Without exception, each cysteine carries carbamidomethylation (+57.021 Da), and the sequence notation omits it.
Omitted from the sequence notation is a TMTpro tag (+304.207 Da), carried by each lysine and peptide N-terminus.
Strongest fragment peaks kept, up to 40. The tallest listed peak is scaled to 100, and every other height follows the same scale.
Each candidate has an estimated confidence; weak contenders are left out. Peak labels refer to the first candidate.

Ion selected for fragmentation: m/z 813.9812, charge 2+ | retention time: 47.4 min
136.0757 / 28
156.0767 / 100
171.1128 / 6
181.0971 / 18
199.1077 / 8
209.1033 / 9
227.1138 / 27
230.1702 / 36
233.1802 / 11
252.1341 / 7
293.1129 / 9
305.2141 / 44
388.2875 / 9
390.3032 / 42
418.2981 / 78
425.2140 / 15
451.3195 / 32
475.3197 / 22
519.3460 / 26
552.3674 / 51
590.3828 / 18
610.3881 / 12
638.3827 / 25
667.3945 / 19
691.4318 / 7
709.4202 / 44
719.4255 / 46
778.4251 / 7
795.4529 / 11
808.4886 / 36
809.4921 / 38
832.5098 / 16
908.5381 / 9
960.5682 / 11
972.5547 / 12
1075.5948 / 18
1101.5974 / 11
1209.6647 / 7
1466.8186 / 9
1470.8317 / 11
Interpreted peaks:
  451.3195 y1+ +K
  552.3674 y2+ +T
  667.3945 y3+ +D
  795.4529 y4+ +Q
  908.5381 y5+ +L
  1209.6647 y8+ +TAE
  418.2981 b1+ +L
  519.3460 b2+ +T
  590.3828 b3+ +A
  719.4255 b4+ +E
  832.5098 b5+ +L
  960.5682 b6+ +Q
  1075.5948 b7+ +D
  778.4251 y4-NH3+
  390.3032 a1+
  691.4318 a4+
  305.2141 cleaved tag
Best hit: LTAELQDTK
Match confidence: 99%
Modified residues: only the fixed ones
Calculated monoisotopic mass: 1625.9485 Da
Precursor error: -0.4 ppm
Share of listed intensity explained: 47%
Backbone bonds with an ion: 8 of 8
From protein: Unconventional myosin-XVIIIa (Myo18a, D3ZFD0)
Protein's organism: Rattus norvegicus
Order not shown by the fragments: none

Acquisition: Taxon: Rattus norvegicus. The sample: material: whole brain. The proteins underwent trypsin digestion. Setup: Orbitrap Fusion, HCD.